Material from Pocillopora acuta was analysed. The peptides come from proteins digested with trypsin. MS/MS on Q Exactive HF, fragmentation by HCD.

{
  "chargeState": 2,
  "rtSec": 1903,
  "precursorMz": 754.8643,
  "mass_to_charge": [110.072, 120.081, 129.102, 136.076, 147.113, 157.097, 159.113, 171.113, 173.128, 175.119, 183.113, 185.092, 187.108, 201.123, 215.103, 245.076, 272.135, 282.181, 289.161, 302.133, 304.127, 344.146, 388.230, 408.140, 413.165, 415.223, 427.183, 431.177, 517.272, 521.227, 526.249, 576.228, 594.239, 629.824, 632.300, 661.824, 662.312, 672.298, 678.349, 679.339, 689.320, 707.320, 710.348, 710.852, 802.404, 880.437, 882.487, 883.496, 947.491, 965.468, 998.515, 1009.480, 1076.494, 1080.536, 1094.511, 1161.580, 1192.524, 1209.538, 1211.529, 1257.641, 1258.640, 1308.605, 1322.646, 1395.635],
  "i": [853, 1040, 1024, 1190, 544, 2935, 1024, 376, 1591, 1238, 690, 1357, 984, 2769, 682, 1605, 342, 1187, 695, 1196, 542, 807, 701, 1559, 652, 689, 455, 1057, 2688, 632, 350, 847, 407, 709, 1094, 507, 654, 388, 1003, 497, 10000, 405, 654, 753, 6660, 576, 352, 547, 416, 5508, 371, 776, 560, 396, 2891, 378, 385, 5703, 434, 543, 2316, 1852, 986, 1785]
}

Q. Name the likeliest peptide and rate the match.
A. ISVDEYLGDEVNR
Confidence: confident

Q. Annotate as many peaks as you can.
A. imm(Y) 136.08, int SV-CO 159.11, int LG 171.11, a2 173.13, y1 175.12, b2-H2O 183.11, int SV 187.11, b2 201.12, int VD 215.10, int DE 245.08, y2-NH3 272.14, b3-H2O 282.18, y2 289.16, int SVD 302.13, int VDE 344.15, y3 388.23, int DEY 408.14, b4 415.22, int SVDE 431.18, y4 517.27, int DEYL 521.23, b5-H2O 526.25, y5 632.30, y6-NH3 672.30, y6 689.32, b6 707.32, y7 802.40, y8 965.47, y9-H2O 1076.49, y9 1094.51, y10 1209.54, y11 1308.61, y12 1395.64